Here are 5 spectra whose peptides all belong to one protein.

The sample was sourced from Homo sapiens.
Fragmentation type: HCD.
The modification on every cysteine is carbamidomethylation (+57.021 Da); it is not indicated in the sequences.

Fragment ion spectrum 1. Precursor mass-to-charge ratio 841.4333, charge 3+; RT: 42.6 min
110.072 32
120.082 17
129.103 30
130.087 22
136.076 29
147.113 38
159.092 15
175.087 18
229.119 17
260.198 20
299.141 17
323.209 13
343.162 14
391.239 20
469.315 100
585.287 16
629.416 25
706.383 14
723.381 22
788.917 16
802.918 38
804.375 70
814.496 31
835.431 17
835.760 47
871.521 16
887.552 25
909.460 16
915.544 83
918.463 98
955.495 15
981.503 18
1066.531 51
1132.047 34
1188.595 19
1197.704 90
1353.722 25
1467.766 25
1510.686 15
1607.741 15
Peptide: RVFLLGQTPPEDNHPDLSDMLK
ID confidence: high
Other contenders: none in contention
Fragment matches: [(110.072, "imm H"), (120.082, "imm F"), (129.103, "y1-H2O+"), (130.087, "y1-NH3+"), (147.113, "y1+"), (229.119, "DL internal"), (260.198, "y2+"), (391.239, "y3+"), (585.287, "y10++"), (629.416, "b5+"), (706.383, "y6+"), (802.918, "b14++"), (804.375, "y14++"), (814.496, "b7+"), (835.431, "prec-H2O+++"), (835.760, "prec-NH3+++"), (887.552, "a8+"), (915.544, "b8+"), (918.463, "y8+"), (1066.531, "b19++"), (1132.047, "b20++"), (1188.595, "b21++"), (1353.722, "b12+"), (1467.766, "b13+"), (1510.686, "y13+"), (1607.741, "y14+")]

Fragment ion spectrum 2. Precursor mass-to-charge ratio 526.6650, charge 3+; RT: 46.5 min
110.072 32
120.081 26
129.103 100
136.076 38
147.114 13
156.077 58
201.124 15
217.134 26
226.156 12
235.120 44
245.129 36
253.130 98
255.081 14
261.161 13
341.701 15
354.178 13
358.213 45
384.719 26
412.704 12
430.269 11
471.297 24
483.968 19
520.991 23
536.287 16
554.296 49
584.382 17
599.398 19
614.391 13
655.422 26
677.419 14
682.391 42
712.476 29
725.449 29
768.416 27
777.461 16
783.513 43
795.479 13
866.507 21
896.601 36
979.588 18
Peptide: KPFLLLAIKSLTPH
ID confidence: high
Other contenders: none in contention
Fragment matches: [(110.072, "imm H"), (120.081, "imm F"), (156.077, "y1+"), (201.124, "SL internal"), (217.134, "PF-CO internal"), (226.156, "b2+"), (235.120, "y2-H2O+"), (245.129, "PF internal"), (253.130, "y2+"), (261.161, "FL internal"), (341.701, "y6++"), (354.178, "y3+"), (358.213, "PFL internal"), (430.269, "KSLT internal"), (471.297, "PFLL internal"), (483.968, "y13+++"), (520.991, "prec-NH3+++"), (536.287, "y5-H2O+"), (554.296, "y5+"), (584.382, "PFLLL internal"), (599.398, "b5+"), (655.422, "PFLLLA internal"), (682.391, "y6+"), (712.476, "b6+"), (725.449, "y13++"), (777.461, "y7-H2O+"), (783.513, "b7+"), (795.479, "y7+"), (866.507, "y8+"), (896.601, "b8+"), (979.588, "y9+")]

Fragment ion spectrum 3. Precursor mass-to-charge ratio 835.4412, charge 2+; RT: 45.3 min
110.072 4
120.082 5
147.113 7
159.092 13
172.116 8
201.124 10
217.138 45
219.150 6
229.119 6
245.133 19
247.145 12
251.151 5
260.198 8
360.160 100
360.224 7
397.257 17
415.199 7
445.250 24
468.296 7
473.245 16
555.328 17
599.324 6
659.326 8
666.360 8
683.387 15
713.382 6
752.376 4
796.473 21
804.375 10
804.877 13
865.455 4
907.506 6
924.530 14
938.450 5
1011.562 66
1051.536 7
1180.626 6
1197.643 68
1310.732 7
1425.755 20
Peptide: MIDIWSQLQSAHLK
ID confidence: high
Other contenders: none in contention
Fragment matches: [(110.072, "imm H"), (147.113, "y1+"), (159.092, "imm W"), (201.124, "ID-CO internal"), (217.138, "a2+"), (229.119, "ID internal"), (245.133, "b2+"), (251.151, "HL internal"), (260.198, "y2+"), (360.160, "b3+"), (397.257, "y3+"), (415.199, "DIW internal"), (445.250, "a4+"), (468.296, "y4+"), (473.245, "b4+"), (555.328, "y5+"), (599.324, "y10++"), (659.326, "b5+"), (666.360, "y6-NH3+"), (683.387, "y6+"), (713.382, "y12++"), (796.473, "y7+"), (907.506, "y8-NH3+"), (924.530, "y8+"), (1011.562, "y9+"), (1180.626, "y10-NH3+"), (1197.643, "y10+"), (1310.732, "y11+"), (1425.755, "y12+")]

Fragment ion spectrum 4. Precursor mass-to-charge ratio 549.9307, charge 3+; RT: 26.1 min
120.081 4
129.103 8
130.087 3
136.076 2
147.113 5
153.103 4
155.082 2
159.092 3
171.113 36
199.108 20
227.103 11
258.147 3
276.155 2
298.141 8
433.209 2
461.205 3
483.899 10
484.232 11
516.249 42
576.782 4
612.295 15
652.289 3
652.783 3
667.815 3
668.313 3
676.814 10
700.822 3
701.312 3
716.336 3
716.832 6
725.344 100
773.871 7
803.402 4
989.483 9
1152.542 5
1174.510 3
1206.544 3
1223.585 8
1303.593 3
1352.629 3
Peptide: TPPEAYWNREQEK
ID confidence: high
Other contenders: none in contention
Fragment matches: [(129.103, "y1-H2O+"), (130.087, "y1-NH3+"), (136.076, "imm Y"), (147.113, "y1+"), (159.092, "imm W"), (171.113, "a2+"), (199.108, "b2+"), (227.103, "PE internal"), (258.147, "y2-H2O+"), (276.155, "y2+"), (298.141, "PEA internal"), (461.205, "PEAY internal"), (483.899, "y11+++"), (484.232, "y11+++ M+1"), (516.249, "y12+++"), (576.782, "y8++"), (612.295, "y9++"), (667.815, "y10-H2O++"), (668.313, "y10-H2O++ M+1"), (676.814, "y10++"), (716.336, "y11-H2O++"), (716.832, "y11-NH3++"), (725.344, "y11++"), (773.871, "y12++"), (803.402, "y6+"), (989.483, "y7+"), (1152.542, "y8+"), (1223.585, "y9+"), (1352.629, "y10+")]

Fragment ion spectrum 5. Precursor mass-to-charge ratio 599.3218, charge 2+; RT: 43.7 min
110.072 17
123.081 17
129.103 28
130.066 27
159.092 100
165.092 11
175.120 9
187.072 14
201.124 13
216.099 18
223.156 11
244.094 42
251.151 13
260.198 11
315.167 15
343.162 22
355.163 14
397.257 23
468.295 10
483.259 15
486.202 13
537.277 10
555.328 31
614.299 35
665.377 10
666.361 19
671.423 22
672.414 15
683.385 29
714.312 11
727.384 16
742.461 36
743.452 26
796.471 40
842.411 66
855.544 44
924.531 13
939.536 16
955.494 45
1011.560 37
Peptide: WSQLQSAHLK
ID confidence: high
Other contenders: none in contention
Fragment matches: [(110.072, "imm H"), (129.103, "y1-H2O+"), (159.092, "imm W"), (260.198, "y2+"), (397.257, "y3+"), (468.295, "y4+"), (555.328, "y5+"), (665.377, "y6-H2O+"), (666.361, "y6-NH3+"), (683.385, "y6+"), (796.471, "y7+"), (924.531, "y8+"), (1011.560, "y9+")]

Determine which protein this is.
N-acetyllactosaminide beta-1,3-N-acetylglucosaminyltransferase 2 (B3GNT2, Q9NY97).

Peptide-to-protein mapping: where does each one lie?
TPPEAYWNREQEK (53-65), KPFLLLAIKSLTPH (141-154), RVFLLGQTPPEDNHPDLSDMLK (178-199), MIDIWSQLQSAHLK (383-396), WSQLQSAHLK (387-396).

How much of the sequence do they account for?
Sequence coverage is 16% (63 of 397 residues).